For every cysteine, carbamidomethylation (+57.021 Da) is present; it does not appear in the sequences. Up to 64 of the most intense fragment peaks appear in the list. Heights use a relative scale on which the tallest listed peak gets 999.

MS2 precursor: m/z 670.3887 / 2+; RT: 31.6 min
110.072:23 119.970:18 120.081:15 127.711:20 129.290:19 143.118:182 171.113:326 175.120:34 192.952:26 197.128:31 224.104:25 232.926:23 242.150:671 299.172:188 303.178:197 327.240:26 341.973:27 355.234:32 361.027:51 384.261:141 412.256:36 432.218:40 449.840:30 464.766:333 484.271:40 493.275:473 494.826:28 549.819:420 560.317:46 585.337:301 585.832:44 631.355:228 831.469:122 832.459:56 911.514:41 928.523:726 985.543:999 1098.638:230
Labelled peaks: 175.120 -> y1 | 303.178 -> y2 | 432.218 -> y3 | 560.317 -> y4 | 631.355 -> y5 | 831.469 -> y7 | 928.523 -> y8 | 464.766 -> y8++ | 985.543 -> y9 | 493.275 -> y9++ | 1098.638 -> y10 | 549.819 -> y10++ | 585.337 -> y11++ | 171.113 -> b2 | 242.150 -> b3 | 355.234 -> b4 | 412.256 -> b5 | 484.271 -> y9-H2O++ | 143.118 -> a2 | 327.240 -> a4 | 384.261 -> a5
Candidate sequences:
  GLALGPSLAKEQR [0.99]
Modified residues: none | Elemental formula: C58H102N18O18 | Monoisotopic mass: 1338.7619 Da | Matched intensity: 89% | Bond coverage: 10 of 12 | From protein: Zinc finger protein 408 (ZNF408, Q9H9D4) | Protein's organism: Homo sapiens | Precursor neutral mass: 1338.763 Da

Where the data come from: Organism(s): Homo sapiens. Proteolysis: trypsin. Precursor fragmentation: HCD.